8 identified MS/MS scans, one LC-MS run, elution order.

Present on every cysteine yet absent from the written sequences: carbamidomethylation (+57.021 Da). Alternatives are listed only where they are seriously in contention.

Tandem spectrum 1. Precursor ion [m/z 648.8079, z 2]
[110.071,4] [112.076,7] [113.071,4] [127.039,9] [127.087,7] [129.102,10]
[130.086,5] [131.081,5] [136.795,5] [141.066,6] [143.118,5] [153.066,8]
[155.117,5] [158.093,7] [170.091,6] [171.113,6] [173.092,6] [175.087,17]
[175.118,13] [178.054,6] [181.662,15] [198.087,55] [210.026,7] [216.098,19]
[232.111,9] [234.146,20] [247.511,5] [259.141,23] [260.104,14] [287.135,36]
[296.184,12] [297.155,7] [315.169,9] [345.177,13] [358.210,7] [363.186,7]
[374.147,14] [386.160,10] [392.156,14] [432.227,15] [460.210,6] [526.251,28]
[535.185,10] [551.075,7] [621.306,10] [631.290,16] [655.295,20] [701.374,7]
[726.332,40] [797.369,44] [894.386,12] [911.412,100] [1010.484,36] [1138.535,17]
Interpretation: ASGAVNAAEYESK
Reliability: almost certain, 99%
Molecular formula: C54H85N15O22
Mass error: +1.5 ppm
Cleavages seen: 10 of 12
Order not shown by the fragments: A1-S2, S12-K13
Labelled peaks:
911.412	y8
198.087	b3-H2O
797.369	y7
726.332	y6
1010.484	y9
287.135	b4
526.251	y4
259.141	a4
234.146	y2
655.295	y5
216.098	b3
1138.535	y11
345.177	y3-H2O
894.386	y8-NH3
129.102	y1-H2O
315.169	internal SGAV
363.186	y3
141.066	b2-H2O
171.113	internal AV
131.081	a2
143.118	internal AV-CO
130.086	y1-NH3

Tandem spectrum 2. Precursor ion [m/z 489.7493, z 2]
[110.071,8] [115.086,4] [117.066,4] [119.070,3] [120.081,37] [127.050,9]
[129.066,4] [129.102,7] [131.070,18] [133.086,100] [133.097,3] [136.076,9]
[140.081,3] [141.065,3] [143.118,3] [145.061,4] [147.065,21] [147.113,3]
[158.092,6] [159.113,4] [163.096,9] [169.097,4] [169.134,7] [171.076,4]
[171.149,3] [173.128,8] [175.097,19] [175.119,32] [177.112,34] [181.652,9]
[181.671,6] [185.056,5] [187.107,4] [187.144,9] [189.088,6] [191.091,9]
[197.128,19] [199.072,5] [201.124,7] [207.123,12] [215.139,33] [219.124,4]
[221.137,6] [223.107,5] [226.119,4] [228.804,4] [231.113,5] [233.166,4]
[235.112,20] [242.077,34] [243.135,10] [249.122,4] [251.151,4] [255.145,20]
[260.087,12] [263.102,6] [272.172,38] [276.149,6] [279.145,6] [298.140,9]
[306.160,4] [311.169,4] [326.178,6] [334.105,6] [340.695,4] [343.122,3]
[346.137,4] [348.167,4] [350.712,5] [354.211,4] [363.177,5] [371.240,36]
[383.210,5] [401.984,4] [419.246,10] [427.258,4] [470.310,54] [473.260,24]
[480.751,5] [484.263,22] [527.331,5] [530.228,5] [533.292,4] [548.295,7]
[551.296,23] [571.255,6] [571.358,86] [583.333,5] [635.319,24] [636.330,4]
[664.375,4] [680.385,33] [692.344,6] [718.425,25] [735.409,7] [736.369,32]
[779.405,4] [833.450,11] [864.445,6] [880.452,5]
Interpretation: EITSELMR
Reliability: highly likely, 90%
Molecular formula: C40H71N11O15S
Mass error: -1.2 ppm
Cleavages seen: 6 of 7
Order not shown by the fragments: E1-I2
Labelled peaks:
215.139	a2
175.119	y1
736.369	y6
635.319	y5
419.246	y3
243.135	b2
548.295	y4
158.092	y1-NH3
480.751	p-H2O++
306.160	y2
Probable co-eluting peptide: GSDFTVVPR (2+), giving b2 145.061, b3 260.087, y2 272.172, y3 371.240, y4 470.310, y5 571.358, y6 718.425, y7 833.450

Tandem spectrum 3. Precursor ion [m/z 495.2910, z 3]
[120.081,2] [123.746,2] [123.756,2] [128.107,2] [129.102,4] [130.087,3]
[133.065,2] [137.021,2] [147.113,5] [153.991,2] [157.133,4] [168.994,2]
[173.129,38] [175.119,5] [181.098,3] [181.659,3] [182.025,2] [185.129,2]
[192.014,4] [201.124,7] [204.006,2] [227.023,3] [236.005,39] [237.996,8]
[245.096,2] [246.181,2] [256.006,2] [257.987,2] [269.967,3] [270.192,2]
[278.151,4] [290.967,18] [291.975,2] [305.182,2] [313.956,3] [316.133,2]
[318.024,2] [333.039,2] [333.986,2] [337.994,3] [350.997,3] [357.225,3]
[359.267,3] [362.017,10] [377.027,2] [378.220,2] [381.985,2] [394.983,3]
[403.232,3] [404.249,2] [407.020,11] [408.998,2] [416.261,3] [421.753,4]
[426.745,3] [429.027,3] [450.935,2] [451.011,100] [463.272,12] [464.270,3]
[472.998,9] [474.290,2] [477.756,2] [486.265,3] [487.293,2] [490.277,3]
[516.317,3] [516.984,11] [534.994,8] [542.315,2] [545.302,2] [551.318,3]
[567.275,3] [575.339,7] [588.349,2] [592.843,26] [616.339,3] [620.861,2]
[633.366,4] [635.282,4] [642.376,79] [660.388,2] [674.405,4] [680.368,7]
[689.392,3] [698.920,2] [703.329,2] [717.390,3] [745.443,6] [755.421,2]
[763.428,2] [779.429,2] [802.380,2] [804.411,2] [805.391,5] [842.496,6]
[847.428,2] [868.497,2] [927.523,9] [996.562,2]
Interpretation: SLVTRPITAEQLR
Reliability: almost certain, 99%
Molecular formula: C64H114N20O20
Mass error: -0.4 ppm
Cleavages seen: 10 of 12
Order not shown by the fragments: P6-I7, Q11-L12
Labelled peaks:
642.376	y11++
173.129	a2
592.843	y10++
927.523	y8
201.124	b2
175.119	y1
633.366	y11-H2O++
717.390	y6
357.225	internal VTR
416.261	y3
616.339	y5
464.270	y8++
542.315	y9++
698.920	y12++
270.192	y2-H2O
545.302	y4
Probable co-eluting peptide: M(+15.99)PAVTDLVK (2+), giving y1 147.113, b2 245.096, y2 246.181, b3 316.133, y3 359.267, y4 474.290, y5 575.339, y6 674.405, y7 745.443, y8 842.496

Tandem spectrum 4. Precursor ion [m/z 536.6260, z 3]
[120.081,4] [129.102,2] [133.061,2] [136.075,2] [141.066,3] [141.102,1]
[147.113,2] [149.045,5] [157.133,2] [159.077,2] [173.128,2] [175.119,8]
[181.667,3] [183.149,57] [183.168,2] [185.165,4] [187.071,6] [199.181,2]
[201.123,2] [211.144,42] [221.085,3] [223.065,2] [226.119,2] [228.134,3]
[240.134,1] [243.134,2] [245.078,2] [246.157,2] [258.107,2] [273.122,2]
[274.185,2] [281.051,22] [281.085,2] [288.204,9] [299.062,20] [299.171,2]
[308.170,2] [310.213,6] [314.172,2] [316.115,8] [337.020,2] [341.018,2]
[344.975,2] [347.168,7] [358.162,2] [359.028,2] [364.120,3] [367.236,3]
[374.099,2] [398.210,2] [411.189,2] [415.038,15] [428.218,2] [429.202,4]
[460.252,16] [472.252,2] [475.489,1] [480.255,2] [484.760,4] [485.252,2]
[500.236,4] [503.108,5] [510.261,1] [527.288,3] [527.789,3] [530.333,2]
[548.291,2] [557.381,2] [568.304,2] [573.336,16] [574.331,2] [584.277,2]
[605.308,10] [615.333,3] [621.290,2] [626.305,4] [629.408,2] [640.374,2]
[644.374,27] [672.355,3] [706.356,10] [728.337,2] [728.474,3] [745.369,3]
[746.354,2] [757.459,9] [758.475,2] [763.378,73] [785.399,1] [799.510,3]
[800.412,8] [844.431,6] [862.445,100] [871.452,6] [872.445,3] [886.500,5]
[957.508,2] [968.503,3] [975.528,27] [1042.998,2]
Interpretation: INAIEVPAGAGPELEK
Reliability: highly likely, 90%
Molecular formula: C71H118N18O24
Mass error: -0.3 ppm
Cleavages seen: 8 of 15
Order not shown by the fragments: I1-N2, I4-V6, G9-A10, P12-E15
Labelled peaks:
975.528	b11-H2O
800.412	y8
871.452	y9
484.760	y10++
615.333	y5
968.503	y10
672.355	y6
228.134	b2
640.374	b6
299.171	b3
129.102	y1-H2O
308.170	y5++
147.113	y1
Probable co-eluting peptide: ADELAILGDR (2+), giving y1 175.119, b2 187.071, b3 316.115, y3 347.168, y4 460.252, b5 500.236, y5 573.336, y6 644.374, y7 757.459, y8 886.500

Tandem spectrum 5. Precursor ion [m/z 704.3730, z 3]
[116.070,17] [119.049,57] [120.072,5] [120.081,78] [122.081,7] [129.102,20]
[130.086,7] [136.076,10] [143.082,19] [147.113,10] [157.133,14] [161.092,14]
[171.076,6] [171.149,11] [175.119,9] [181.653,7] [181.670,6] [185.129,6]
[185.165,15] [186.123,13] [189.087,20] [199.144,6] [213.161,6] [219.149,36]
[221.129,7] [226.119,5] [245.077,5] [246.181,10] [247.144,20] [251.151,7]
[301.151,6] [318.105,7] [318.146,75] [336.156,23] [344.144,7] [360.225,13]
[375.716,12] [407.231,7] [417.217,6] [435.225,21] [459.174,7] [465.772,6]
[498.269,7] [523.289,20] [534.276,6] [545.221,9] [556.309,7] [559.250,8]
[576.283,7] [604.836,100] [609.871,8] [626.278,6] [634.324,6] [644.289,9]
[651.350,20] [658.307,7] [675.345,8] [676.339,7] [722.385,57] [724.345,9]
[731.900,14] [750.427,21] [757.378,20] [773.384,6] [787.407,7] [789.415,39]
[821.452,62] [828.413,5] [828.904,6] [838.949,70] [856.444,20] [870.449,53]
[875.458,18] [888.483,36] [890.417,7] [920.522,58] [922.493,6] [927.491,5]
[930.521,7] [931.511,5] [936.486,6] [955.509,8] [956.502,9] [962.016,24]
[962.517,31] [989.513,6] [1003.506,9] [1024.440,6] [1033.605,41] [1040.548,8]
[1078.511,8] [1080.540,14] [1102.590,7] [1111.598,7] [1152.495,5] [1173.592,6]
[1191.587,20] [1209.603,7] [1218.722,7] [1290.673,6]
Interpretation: STFVVDEDGKIVVAQYNVK
Reliability: almost certain, 99%
Molecular formula: C95H151N23O31
Mass error: +1.2 ppm
Cleavages seen: 15 of 18
Order not shown by the fragments: S1-T2, E7-D8, G9-K10
Labelled peaks:
120.081	Imm-F
318.146	b3-H2O
838.949	y15++
821.452	y7
920.522	y8
722.385	y6
1033.605	y9
789.415	y14++
888.483	y16++
219.149	internal FV-CO
962.517	y17++ 13C
962.016	y17++
336.156	b3
435.225	b4
651.350	y5
247.144	internal FV
523.289	y4
1191.587	b11
129.102	y1-H2O
189.087	b2
185.165	internal IV-CO
731.900	y13++
161.092	a2
360.225	y3
186.123	internal GK
171.149	internal VV-CO
136.076	Imm-Y
147.113	y1
246.181	y2
1078.511	b10
609.871	y11++
459.174	internal VDED
407.231	a4
344.144	internal VDE
130.086	y1-NH3
1218.722	y11
417.217	b4-H2O
634.324	y5-NH3
199.144	internal VV
301.151	internal DGK
171.076	b2-H2O
1173.592	b11-H2O
213.161	internal IV
245.077	internal DE

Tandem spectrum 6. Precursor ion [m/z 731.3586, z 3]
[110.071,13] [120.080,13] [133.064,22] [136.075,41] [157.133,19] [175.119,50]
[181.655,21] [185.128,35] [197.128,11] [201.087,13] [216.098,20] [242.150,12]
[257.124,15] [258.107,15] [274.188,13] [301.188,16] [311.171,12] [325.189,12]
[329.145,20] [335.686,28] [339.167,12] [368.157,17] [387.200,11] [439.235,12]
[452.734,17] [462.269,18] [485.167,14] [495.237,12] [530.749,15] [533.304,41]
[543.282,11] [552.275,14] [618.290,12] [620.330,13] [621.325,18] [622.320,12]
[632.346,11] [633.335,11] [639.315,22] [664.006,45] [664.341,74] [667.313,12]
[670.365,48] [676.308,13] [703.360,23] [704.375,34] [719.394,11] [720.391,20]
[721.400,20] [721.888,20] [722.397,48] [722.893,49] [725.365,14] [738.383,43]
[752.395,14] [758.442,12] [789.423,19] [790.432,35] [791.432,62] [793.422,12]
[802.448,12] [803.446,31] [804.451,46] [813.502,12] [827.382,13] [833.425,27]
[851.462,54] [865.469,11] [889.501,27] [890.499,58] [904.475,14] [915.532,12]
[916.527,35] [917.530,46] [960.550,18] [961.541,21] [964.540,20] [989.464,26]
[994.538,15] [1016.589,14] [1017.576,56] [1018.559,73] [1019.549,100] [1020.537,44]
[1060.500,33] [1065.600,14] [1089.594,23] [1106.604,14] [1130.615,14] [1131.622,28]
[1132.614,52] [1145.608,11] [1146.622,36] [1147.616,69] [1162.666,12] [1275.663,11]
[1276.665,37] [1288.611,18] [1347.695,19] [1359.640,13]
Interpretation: SDTREEISAALDAYHASLSR
Reliability: highly likely, 90%
Molecular formula: C91H146N28O35
Mass error: +1.6 ppm
Cleavages seen: 9 of 19
Order not shown by the fragments: S1-D2, T3-A9, L11-D12, S17-S19
Labelled peaks:
664.341	y18+++ 13C
175.119	y1
670.365	y6
664.006	y18+++
136.075	Imm-Y
533.304	y5
1060.500	b10
335.686	y6++
833.425	y7
989.464	b9
1288.611	b12
462.269	y4
452.734	y8++
530.749	b10++
904.475	y8
725.365	p-H2O+++
110.071	Imm-H
1359.640	b13
495.237	b9++

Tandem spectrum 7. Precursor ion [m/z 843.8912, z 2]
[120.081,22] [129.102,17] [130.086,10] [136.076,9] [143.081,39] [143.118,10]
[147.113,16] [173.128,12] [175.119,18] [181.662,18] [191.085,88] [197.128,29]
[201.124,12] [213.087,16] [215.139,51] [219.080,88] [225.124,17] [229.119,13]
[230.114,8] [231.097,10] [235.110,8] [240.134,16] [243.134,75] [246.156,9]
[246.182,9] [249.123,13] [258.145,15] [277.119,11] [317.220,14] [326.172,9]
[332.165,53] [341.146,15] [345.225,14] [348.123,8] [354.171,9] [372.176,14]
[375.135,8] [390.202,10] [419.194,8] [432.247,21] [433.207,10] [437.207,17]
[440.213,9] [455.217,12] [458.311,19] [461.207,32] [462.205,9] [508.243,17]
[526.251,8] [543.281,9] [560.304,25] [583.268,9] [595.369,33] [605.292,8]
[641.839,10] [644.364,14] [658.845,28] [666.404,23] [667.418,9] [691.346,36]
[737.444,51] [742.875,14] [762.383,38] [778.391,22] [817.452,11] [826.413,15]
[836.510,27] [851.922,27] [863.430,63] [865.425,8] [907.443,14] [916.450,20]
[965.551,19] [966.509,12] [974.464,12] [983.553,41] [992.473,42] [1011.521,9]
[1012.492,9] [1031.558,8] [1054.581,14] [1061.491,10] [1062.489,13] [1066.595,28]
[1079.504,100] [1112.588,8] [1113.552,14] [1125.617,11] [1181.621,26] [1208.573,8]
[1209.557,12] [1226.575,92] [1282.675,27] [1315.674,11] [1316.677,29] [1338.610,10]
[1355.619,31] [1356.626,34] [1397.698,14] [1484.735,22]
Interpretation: SMLEFSETAMQDAVK
Reliability: almost certain, 99%
Molecular formula: C71H115N17O26S2
Mass error: +2.2 ppm
Cleavages seen: 13 of 14
Order not shown by the fragments: S1-M2
Labelled peaks:
1079.504	y10
1226.575	y11
191.085	a2
219.080	b2
863.430	y8
332.165	b3
992.473	y9
762.383	y7
691.346	y6
1356.626	y12 13C
461.207	b4
1355.619	y12
560.304	y5
120.081	Imm-F
432.247	y4
129.102	y1-H2O
147.113	y1
317.220	y3
1062.489	y10-NH3
974.464	y9-H2O
1209.557	y11-NH3
390.202	internal LEF
1061.491	y10-H2O
130.086	y1-NH3
246.182	y2
543.281	y5-NH3
1208.573	y11-H2O
375.135	internal MQD
Probable co-eluting peptide: ELETAGVEFASDTDTEVAAHLVAR (3+), giving y1 175.119, b2 243.134, y2 246.156, y3 345.225, b3 372.176, y4 458.311, y5 595.369, y6 666.404, y7 737.444, y8 836.510, y9 965.551, y12 1282.675, y13 1397.698, y14 1484.735

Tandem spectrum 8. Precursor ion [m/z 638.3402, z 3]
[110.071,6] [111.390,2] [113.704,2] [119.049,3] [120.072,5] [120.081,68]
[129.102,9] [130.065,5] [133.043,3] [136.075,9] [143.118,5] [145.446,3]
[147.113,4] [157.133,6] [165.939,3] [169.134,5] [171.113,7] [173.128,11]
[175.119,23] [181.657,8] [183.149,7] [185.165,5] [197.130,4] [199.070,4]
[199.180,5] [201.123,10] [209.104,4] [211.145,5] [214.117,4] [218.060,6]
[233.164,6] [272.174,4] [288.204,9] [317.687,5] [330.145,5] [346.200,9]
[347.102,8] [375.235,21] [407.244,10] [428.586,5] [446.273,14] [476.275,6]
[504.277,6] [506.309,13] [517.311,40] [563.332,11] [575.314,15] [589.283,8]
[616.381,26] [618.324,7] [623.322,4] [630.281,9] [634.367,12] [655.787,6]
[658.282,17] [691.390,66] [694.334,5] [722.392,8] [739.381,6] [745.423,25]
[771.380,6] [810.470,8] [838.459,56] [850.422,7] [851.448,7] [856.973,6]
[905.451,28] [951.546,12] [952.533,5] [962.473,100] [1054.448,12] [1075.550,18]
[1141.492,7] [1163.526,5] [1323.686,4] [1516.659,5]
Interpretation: HAVVVGAGFIGCEVAASLR
Reliability: almost certain, 99%
Molecular formula: C84H137N25O24S
Mass error: -0.1 ppm
Cleavages seen: 16 of 18
Order not shown by the fragments: H1-A2
Labelled peaks:
962.473	y9
120.081	Imm-F
691.390	b8
838.459	b9
517.311	y5
905.451	y8
616.381	y6
745.423	y7
175.119	y1
375.235	y3
1075.550	y10
446.273	y4
506.309	b5
634.367	b7
951.546	b10
173.128	internal SL-CO
563.332	b6
201.123	internal SL
407.244	b4
288.204	y2
346.200	b8++
347.102	internal GCE
171.113	internal AV
110.071	Imm-H
218.060	internal GC
476.275	b10++
317.687	b7++
143.118	internal AV-CO
209.104	b2
133.043	Imm-C(cam)

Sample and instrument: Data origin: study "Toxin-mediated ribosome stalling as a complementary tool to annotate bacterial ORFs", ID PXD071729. The sample originates from Mycobacterium tuberculosis H37Rv. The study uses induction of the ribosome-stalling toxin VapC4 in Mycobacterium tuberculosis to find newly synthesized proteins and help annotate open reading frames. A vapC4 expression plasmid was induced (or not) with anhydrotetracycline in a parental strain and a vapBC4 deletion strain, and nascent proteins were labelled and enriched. Peptides were produced with trypsin as the protease. Spectrometer: Orbitrap Eclipse.